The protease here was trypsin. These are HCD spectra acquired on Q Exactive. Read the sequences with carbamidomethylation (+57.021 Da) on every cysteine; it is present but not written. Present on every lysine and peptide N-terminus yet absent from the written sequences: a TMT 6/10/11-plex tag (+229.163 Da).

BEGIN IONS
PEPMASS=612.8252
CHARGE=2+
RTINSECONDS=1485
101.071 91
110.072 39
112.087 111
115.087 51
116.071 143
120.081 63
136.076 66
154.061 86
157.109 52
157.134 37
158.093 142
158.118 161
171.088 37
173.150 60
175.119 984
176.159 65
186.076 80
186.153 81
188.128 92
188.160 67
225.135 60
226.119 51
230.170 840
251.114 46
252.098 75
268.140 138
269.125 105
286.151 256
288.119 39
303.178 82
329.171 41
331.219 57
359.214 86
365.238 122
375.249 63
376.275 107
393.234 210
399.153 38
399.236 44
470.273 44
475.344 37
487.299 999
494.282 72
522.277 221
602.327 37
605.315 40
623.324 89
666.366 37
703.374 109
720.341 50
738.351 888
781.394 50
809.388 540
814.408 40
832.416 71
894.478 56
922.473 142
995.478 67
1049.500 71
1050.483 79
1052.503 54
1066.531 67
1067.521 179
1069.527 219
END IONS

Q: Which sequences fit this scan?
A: YETDAIQR - 0.99

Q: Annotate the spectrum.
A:
175.12,y(1)
303.18,y(2)
487.30,y(4)
602.33,y(5)
703.37,y(6)
832.42,y(7)
393.23,b(1)
522.28,b(2)
623.32,b(3)
738.35,b(4)
809.39,b(5)
922.47,b(6)
157.11,y(1)-H2O
158.09,y(1)-NH3
286.15,y(2)-NH3
399.24,y(3)-NH3
470.27,y(4)-NH3
814.41,y(7)-H2O
605.32,b(3)-H2O
720.34,b(4)-H2O
365.24,a(1)
494.28,a(2)
781.39,a(5)
894.48,a(6)
288.12,int(TDA)
101.07,imm Q
112.09,imm R-NH3
136.08,imm Y
230.17,cleaved tag